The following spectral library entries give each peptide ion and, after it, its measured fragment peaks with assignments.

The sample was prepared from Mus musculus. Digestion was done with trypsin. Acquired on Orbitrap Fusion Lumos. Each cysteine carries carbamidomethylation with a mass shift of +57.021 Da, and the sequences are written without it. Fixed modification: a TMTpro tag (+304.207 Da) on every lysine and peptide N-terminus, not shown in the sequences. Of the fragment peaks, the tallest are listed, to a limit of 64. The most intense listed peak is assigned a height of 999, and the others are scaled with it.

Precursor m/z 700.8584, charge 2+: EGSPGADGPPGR
155.081;47 internal PG,
158.092;15 y1-NH3,
172.108;10,
175.119;61 y1,
230.170;28,
252.134;12 internal GPP,
269.161;34,
270.145;14,
305.214;17 cleaved tag,
309.156;11 internal GPPG,
312.167;48 y3-NH3,
329.193;21 y3,
341.146;18 internal PGAD,
366.214;37,
369.188;26,
398.167;10 internal PGADG,
406.262;18 a1,
409.220;62 y4-NH3,
423.235;12,
426.246;62 y4,
434.257;45 b1,
449.214;12,
465.257;21,
466.241;64 y5-NH3,
483.268;999 y5,
491.279;25 b2,
509.247;12,
550.316;33 a3,
552.289;34,
560.300;11 b3-H2O,
578.311;73 b3,
580.284;31 y6-H2O,
581.268;15 y6-NH3,
598.294;40 y6,
732.384;21 b5,
775.427;12 a6,
803.421;20 b6,
806.379;10 y9-NH3,
823.405;26 y9,
918.448;64 b7,
967.458;34 y11,
975.469;25 b8,
1171.544;11,
1225.564;26,
1228.566;18,
1243.580;129,
1245.589;100
Estimated probability: 0.99

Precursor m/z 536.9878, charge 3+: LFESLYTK
110.071;65,
120.081;223 immonium F,
136.076;774 immonium Y,
167.055;42,
175.119;76,
181.061;46,
183.149;58,
192.102;46,
199.108;47,
212.139;75,
227.103;64,
230.170;181,
237.123;46,
255.145;128,
266.150;130,
272.172;95,
299.060;329,
305.214;290 cleaved tag,
323.225;52,
343.209;50,
346.140;48,
352.198;59,
363.203;57,
380.229;91,
381.213;128,
388.288;73,
390.304;147 a1,
416.037;84,
418.299;817 b1,
420.243;177,
432.261;60,
438.252;147,
440.262;80,
451.320;999 y1,
452.283;82,
477.282;207,
505.330;64,
508.342;94,
519.306;141,
520.288;289,
548.373;58,
552.368;745 y2,
562.352;131,
565.367;398 b2,
582.359;158,
623.366;63,
637.421;113,
662.420;171,
666.415;64 a3,
694.410;516 b3,
697.421;159 y3-H2O,
715.431;283 y3,
717.371;62,
749.400;268,
753.446;97 a4,
761.488;95,
763.431;588 b4-H2O,
781.442;703 b4,
861.464;40,
863.515;57,
866.530;116 a5,
876.515;128 b5-H2O,
894.526;193 b5,
913.467;67
Estimated probability: 0.99